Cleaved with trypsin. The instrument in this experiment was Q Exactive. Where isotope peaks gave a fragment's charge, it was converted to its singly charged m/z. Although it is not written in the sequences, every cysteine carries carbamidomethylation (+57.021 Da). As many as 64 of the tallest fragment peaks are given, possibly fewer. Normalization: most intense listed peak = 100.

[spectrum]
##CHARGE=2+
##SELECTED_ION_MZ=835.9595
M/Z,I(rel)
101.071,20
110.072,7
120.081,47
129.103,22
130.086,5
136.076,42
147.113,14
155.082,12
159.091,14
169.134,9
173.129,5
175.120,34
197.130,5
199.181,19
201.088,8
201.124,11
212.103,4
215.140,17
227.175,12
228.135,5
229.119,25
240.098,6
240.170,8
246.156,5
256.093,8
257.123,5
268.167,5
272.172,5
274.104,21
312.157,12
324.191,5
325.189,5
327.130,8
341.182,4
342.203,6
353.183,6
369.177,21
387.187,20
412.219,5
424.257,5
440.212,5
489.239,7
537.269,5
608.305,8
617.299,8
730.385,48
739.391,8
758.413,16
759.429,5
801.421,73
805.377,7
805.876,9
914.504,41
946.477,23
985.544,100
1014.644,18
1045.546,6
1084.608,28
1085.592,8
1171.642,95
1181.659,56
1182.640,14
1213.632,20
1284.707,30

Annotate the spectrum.
175.12: y1; 246.16: y2; 489.24: y4; 617.30: y5; 730.39: y6; 801.42: y7; 914.50: y8; 985.54: y9; 1084.61: y10; 1171.64: y11; 274.10: b3; 387.19: b4; 256.09: b3-H2O; 369.18: b4-H2O; 739.39: b8-H2O; 173.13: int(LS-CO); 197.13: int(TL-H2O); 199.18: int(LL-CO); 201.09: int(EA); 201.12: int(LS); 215.14: int(TL); 227.18: int(LL); 101.07: imm(Q)

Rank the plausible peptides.
#1 GDTLLSVALALQNEAR: 99%

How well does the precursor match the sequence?
That is an error of +2.7 ppm, since the calculated m/z is 835.9572.

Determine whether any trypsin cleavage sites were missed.
None were missed.

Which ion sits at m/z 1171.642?
The identity of the m/z 1171.642 peak is y11: the last 11 residues (SVALALQNEAR), charge 1+.

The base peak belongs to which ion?
m/z: 985.544 | Ion: y9 | Description: the last 9 residues (ALALQNEAR), charge 1+